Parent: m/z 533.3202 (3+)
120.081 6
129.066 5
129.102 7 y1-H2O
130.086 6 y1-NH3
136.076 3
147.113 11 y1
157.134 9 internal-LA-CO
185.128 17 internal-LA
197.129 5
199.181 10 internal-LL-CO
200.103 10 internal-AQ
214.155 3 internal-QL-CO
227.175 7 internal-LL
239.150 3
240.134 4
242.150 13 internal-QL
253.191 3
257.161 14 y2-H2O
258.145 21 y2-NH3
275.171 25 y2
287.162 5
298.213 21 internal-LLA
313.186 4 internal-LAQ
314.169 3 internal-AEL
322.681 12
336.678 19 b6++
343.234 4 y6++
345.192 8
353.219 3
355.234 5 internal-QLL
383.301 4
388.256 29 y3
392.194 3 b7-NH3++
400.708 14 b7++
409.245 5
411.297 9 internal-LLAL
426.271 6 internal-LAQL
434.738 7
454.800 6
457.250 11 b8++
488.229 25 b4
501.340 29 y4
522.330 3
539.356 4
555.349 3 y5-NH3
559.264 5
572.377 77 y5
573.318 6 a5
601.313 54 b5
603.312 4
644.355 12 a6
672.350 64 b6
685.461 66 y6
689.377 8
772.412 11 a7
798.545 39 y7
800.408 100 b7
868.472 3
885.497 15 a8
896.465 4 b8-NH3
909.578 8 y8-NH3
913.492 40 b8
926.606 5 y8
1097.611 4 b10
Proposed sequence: MRAELAQLLALLQK
How sure: 99%
Mods: none
Theoretical neutral mass: 1596.9385 Da
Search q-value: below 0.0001
Species: Cupriavidus necator
Order taken from the database: M1-E4

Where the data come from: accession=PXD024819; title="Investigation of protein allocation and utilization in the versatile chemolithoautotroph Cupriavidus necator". Species: Cupriavidus necator H16. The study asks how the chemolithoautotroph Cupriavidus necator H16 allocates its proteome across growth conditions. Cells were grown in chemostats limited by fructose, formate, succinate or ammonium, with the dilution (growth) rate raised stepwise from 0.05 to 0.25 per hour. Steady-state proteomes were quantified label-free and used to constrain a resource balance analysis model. Conditions of this sample: strain: H16 (DSM 428); genome: GCA_000009285.2; material: whole cells; setting: chemostat steady state; medium: minimal medium, ammonium limitation (fructose carbon source); dilution rate: 0.20 per hour. The enzyme used for digestion was trypsin. MS/MS on Q Exactive HF, fragmentation by HCD.